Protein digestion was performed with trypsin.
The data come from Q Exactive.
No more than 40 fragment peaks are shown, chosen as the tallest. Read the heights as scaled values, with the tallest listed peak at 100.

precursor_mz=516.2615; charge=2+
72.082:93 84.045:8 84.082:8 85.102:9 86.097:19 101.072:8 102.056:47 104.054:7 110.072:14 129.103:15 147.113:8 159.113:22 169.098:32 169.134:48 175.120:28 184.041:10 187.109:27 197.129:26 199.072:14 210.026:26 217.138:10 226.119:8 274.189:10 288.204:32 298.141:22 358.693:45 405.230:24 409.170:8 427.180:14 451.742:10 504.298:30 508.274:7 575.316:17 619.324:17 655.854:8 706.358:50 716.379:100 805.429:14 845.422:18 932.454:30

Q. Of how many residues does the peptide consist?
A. It contains 9 residues.

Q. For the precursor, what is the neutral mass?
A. (m/z − 1.00728) × 2 = 1030.508 Da.

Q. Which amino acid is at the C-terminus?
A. Arginine, symbol R.

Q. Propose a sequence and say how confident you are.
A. VSEPDVMVR (confidence 99%)

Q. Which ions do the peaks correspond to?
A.
716.379	y6
72.082	immonium V
102.056	immonium E
358.693	y6 2+
169.098	b2-H2O
504.298	y4
932.454	y8
175.120	y1
187.109	b2
405.230	y3
159.113	a2
298.141	b3-H2O
845.422	y7
619.324	y5
274.189	y2
84.045	immonium E-H2O
104.054	immonium M
Probably co-isolated: GAPVMATDLR/2 at m/z 515.77, with b3 226.119, y2 288.204, y5 575.316, y6 706.358, y7 805.429